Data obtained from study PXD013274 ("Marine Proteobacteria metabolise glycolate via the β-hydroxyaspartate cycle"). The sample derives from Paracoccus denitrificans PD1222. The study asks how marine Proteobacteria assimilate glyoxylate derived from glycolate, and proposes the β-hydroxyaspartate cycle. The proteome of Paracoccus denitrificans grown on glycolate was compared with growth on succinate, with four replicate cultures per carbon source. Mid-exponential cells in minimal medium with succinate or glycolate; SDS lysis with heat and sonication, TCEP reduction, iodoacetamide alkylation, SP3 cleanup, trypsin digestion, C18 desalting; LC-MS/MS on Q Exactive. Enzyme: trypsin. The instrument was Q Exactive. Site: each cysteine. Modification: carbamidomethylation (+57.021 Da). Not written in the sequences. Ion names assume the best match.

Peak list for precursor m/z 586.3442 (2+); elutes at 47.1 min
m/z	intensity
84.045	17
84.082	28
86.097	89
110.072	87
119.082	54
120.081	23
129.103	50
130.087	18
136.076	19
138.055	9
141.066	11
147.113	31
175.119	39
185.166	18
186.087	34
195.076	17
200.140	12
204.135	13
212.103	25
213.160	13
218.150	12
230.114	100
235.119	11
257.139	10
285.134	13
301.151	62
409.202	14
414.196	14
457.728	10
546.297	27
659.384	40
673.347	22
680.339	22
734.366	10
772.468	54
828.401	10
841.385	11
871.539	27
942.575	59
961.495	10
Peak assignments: immonium Q-NH3 at 84.05; immonium L/I at 86.10; y1 at 175.12; internal VL-CO at 185.17; internal AN at 186.09; b2-H2O at 212.10; internal VL at 213.16; b2 at 230.11; b3 at 301.15; y5 at 546.30; y6 at 659.38; y7 at 772.47; y8 at 871.54; y9 at 942.58
Rank 1: TQAVLLANSVR (confident)
Monoisotopic mass: 1170.6721 Da
Mass error: +1.5 ppm
Share of listed intensity explained: 53%
Bond coverage: 6 of 10
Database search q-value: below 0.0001
Organism: Paracoccus denitrificans